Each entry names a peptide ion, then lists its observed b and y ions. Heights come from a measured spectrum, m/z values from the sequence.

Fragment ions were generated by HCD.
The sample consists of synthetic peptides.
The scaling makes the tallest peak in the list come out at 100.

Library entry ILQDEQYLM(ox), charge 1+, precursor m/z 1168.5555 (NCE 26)
166.053  12 y1 / 227.175  5 b2 / 279.137  22 y2 / 355.234  14 b3 / 442.201  23 y3 /
470.261  15 b4 / 570.259  34 y4 / 599.304  33 b5 / 727.362  61 b6 / 814.329  7 y6 /
890.425  100 b7 / 942.387  15 y7 / 1003.509  39 b8 / 1055.471  3 y8

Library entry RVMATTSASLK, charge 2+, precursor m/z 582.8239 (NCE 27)
147.113  80 y1 / 260.197  47 y2 / 347.229  30 y3 / 660.350  34 b6 / 747.382  20 b7 /
818.419  45 b8 / 905.451  100 b9 / 1008.539  22 y10 / 1018.535  84 b10

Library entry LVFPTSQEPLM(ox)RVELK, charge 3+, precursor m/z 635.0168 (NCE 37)
147.113  38 y1 / 213.160  100 b2 / 260.197  38 y2 / 360.228  3 b3 / 389.239  6 y3 /
501.294  13 y8++ / 565.816  3 y9++ / 629.845  3 y10++ / 644.409  7 y5 / 673.361  20 y11++ /
723.885  25 y12++ / 772.411  33 y13++ / 773.419  11 b7 / 845.945  10 y14++ / 904.528  4 y7 /
1001.581  46 y8 / 1112.599  3 b10 / 1130.624  11 y9 / 1258.682  3 y10 / 1345.714  7 y11 /
1446.762  5 y12

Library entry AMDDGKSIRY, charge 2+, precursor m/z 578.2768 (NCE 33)
182.081  5 y1 / 203.085  22 b2 / 318.112  10 b3 / 333.700  2 y5++ / 338.182  8 y2 /
362.211  14 y6++ / 419.725  21 y7++ / 433.139  3 b4 / 451.266  5 y3 / 477.238  42 y8++ /
487.740  7 b9++ / 490.160  2 b5 / 538.298  50 y4 / 542.758  40 y9++ / 618.255  2 b6 /
666.393  11 y5 / 705.287  1 b7 / 723.415  53 y6 / 818.371  1 b8 / 838.442  36 y7 /
953.469  100 y8 / 1084.509  6 y9

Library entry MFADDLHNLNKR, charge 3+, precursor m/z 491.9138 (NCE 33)
175.119  19 y1 / 279.116  10 b2 / 303.214  4 y2 / 322.696  1 y5++ / 350.153  2 b3 /
391.225  32 y6++ / 417.257  9 y3 / 447.767  27 y7++ / 465.180  1 b4 / 505.281  23 y8++ /
530.341  14 y4 / 562.794  24 y9++ / 580.207  1 b5 / 598.313  100 y10++ / 644.384  47 y5 /
671.847  68 y11++ / 781.443  33 y6 / 894.527  4 y7 / 1009.554  3 y8 / 1124.581  4 y9 /
1195.618  1 y10

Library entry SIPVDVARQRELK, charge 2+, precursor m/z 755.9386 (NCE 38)
147.113  27 y1 / 201.123  18 b2 / 260.197  9 y2 / 298.176  8 b3 / 389.239  4 y3 /
450.772  5 y7++ / 500.307  100 y8++ / 545.341  7 y4 / 557.820  8 y9++ / 561.823  11 b10++ /
626.344  20 b11++ / 655.881  92 y11++ / 673.399  10 y5 / 682.886  7 b12++ / 712.423  5 y12++ /
999.606  8 y8 / 1114.633  3 y9 / 1122.638  4 b10 / 1310.754  13 y11

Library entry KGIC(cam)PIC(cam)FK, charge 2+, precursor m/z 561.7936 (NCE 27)
147.113  50 y1 / 186.124  7 b2 / 294.181  27 y2 / 299.208  19 b3 / 415.207  6 b7++ /
454.212  23 y3 / 459.238  23 b4 / 567.296  5 y4 / 664.349  70 y5 / 669.375  22 b6 /
824.379  46 y6 / 829.406  29 b7 / 937.463  18 y7 / 976.474  37 b8 / 994.485  100 y8

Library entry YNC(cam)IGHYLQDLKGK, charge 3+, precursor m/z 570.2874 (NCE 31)
147.113  10 y1 / 204.134  38 y2 / 278.114  39 b2 / 332.229  21 y3 / 438.144  9 b3 /
445.313  30 y4 / 551.306  17 y9++ / 560.340  23 y5 / 579.817  62 y10++ / 636.359  36 y11++ /
688.399  25 y6 / 716.374  100 y12++ / 745.309  9 b6 / 773.396  86 y13++ / 801.483  24 y7 /
908.372  3 b7 / 964.546  26 y8 / 1158.627  18 y10 / 1271.711  2 y11

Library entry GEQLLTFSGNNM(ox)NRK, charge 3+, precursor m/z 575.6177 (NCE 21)
187.071  23 b2 / 315.130  34 b3 / 425.203  3 y7++ / 428.214  18 b4 / 468.719  9 y8++ /
541.298  12 b5 / 542.254  26 y9++ / 592.777  83 y10++ / 642.346  4 b6 / 649.320  100 y11++ /
705.862  78 y12++ / 769.891  63 y13++ / 936.432  1 y8

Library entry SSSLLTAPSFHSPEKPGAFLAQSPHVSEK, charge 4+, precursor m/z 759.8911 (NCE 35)
147.113  35 y1 / 175.071  49 b2 / 262.103  73 b3 / 276.155  8 y2 / 300.161  4 y5++ /
348.687  9 y6++ / 363.187  94 y3 / 375.187  50 b4 / 392.203  6 y7++ / 456.233  8 y8++ /
462.256  42 y4 / 488.271  15 b5 / 491.751  4 y9++ / 548.293  4 y10++ / 589.319  5 b6 /
599.315  31 y5 / 621.828  5 y11++ / 660.356  5 b7 / 682.685  10 y19+++ / 696.367  100 y6 /
709.369  6 b21+++ / 731.708  6 y20+++ / 734.383  54 y14++ / 783.400  69 y7 / 785.399  6 b15++ /
793.069  69 y22+++ / 798.431  21 y15++ / 813.417  5 b24+++ / 816.748  20 y23+++ / 844.441  8 b9 /
850.431  20 y24+++ / 888.126  25 y25+++ / 911.458  79 y8 / 911.478  79 y17++ / 954.994  40 y18++ /
982.495  93 y9 / 1023.524  26 y19++ / 1095.579  40 y10 / 1097.058  7 y20++ / 1140.574  10 y21++ /
1189.100  21 y22++ / 1224.619  8 y23++ / 1242.648  20 y11 / 1370.706  7 y13 / 1467.759  43 y14 /
1821.949  7 y17

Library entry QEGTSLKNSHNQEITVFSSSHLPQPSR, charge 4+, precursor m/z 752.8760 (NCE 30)
175.119  10 y1 / 258.108  7 b2 / 292.661  2 y5++ / 359.204  11 y3 / 417.733  2 y7++ /
461.249  2 y8++ / 548.281  3 y10++ / 584.315  100 y5 / 598.786  4 b11++ / 621.815  2 y11++ /
662.816  2 b12++ / 671.349  4 y12++ / 697.399  16 y6 / 721.873  8 y13++ / 727.337  3 b13++ /
778.415  4 y14++ / 783.879  3 b14++ / 798.403  5 y21+++ / 834.458  8 y7 / 841.414  2 b23+++ /
842.936  2 y15++ / 883.937  3 b16++ / 906.966  3 y16++ / 916.451  3 b25+++ / 917.798  4 y25+++ /
921.490  6 y8 / 963.987  3 y17++ / 1008.522  6 y9 / 1095.554  8 y10 / 1242.623  4 y11 /
1341.691  2 y12

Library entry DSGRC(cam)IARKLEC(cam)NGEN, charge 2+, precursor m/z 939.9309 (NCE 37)
133.061  8 y1 / 203.066  7 b2 / 416.189  14 b4 / 579.314  7 b10++ / 643.835  23 b11++ /
689.304  9 b6 / 760.341  8 b7 / 873.904  100 b15++ / 882.417  83 y15++ / 916.442  15 b8